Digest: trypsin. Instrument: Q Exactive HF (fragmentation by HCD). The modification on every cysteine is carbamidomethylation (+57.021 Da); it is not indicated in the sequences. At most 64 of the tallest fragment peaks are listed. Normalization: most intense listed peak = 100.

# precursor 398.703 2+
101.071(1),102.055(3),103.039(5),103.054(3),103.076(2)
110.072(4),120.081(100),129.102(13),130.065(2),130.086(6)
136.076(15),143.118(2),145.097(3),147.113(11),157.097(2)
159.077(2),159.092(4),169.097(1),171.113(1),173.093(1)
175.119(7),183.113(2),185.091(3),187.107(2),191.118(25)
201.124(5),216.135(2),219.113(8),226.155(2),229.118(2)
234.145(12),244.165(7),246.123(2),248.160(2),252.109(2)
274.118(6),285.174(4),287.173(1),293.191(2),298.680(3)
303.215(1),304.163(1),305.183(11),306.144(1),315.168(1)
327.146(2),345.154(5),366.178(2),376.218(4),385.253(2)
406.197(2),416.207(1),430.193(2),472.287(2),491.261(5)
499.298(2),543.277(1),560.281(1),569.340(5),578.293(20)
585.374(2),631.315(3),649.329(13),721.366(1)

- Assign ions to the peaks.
  147.113 is y1 +K, 234.145 is y2 +S, 305.183 is y3 +A, 491.261 is y4 +W, 578.293 is y5 +S, 649.329 is y6 +A, 219.113 is b2 +FA, 306.144 is b3 +S, 129.102 is y1-H2O, 130.086 is y1-NH3, 216.135 is y2-H2O, 287.173 is y3-H2O, 560.281 is y5-H2O, 631.315 is y6-H2O, 191.118 is a2, 159.077 is int(AS), 246.123 is int(SW-CO), 274.118 is int(SW), 327.146 is int(ASW-H2O), 345.154 is int(ASW), 120.081 is imm. F, 159.092 is imm. W

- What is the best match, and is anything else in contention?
  FASWASK
Conf.: almost certain

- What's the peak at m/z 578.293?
  m/z 578.293 is identified as y5, representing the last 5 residues (SWASK), charge 1+.

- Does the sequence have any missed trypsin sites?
  Count: 0.

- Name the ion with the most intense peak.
  The peak at m/z 120.081 comes from imm. F, that is, the immonium ion of phenylalanine.

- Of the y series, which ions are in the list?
  y1, y2, y3, y4, y5 and y6.